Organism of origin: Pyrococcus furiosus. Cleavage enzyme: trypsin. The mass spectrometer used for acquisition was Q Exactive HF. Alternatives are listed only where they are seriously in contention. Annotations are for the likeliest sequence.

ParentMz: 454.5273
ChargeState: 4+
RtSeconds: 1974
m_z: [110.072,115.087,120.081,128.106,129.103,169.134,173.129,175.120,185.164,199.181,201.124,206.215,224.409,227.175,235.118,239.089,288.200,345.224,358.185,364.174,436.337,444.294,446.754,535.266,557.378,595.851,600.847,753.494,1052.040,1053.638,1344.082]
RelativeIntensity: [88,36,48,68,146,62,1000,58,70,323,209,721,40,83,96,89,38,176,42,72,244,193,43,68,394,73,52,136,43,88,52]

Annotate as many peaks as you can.
175.120 = y1 +R | 288.200 = y2 +I | 345.224 = y3 +G | 444.294 = y4 +V | 557.378 = y5 +L | 753.494 = y7 +PV | 1053.638 = y10 +GKD | 595.851 = y11++ +H | 201.124 = b2 +TV | 173.129 = a2 | 199.181 = internal LI-CO | 227.175 = internal LI | 235.118 = internal PH | 110.072 = imm H

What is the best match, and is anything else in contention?
TVLITPHGKDPVLVGIR
How sure: confident, 99%

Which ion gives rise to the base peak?
The ion at m/z 173.129 is a2, corresponding to the first 2 residues (TV), charge 1+, minus CO.

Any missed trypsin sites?
1 missed: after K9.

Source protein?
tRNA(Ile2) 2-agmatinylcytidine synthetase TiaS (tiaS, A0A5C0XU96), residues 202 to 218.